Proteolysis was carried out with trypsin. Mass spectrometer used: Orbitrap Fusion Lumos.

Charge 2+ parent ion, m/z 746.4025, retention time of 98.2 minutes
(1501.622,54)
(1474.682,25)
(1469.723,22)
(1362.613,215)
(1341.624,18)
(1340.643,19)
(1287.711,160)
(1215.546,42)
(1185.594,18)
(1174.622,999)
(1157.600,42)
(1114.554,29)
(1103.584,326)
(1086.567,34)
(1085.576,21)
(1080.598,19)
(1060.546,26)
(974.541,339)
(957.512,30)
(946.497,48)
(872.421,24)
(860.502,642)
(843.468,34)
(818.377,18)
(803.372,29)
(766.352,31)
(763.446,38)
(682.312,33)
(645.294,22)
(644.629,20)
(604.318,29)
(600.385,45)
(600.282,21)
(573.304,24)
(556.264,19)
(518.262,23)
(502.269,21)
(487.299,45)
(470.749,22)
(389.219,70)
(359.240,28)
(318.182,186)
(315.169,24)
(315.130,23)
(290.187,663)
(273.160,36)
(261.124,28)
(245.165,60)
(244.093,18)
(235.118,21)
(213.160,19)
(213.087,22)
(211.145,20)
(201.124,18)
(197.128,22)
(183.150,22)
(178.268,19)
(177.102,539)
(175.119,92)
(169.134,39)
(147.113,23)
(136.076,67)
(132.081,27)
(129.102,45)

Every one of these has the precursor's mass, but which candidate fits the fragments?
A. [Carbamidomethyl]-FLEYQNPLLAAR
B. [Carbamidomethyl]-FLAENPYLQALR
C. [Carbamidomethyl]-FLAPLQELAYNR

[Carbamidomethyl]-FLAENPYLQALR, choice B. Per candidate, the matched b and y ions number 4 for A, 13 for B and 6 for C.

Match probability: 85%
Interpreted peaks: 136.076: imm(Y) | 175.119: y1 | 177.102: a1 | 244.093: int. EN | 261.124: int. PY | 290.187: a2 | 315.130: int. AEN | 318.182: b2 | 359.240: y3 | 389.219: b3 | 487.299: y4 | 502.269: int. PYLQ | 518.262: b4 | 573.304: int. PYLQA | 600.385: y5 | 763.446: y6 | 843.468: y7-NH3 | 860.502: y7 | 957.512: y8-NH3 | 974.541: y8 | 1085.576: y9-H2O | 1086.567: y9-NH3 | 1103.584: y9 | 1157.600: y10-NH3 | 1174.622: y10 | 1287.711: y11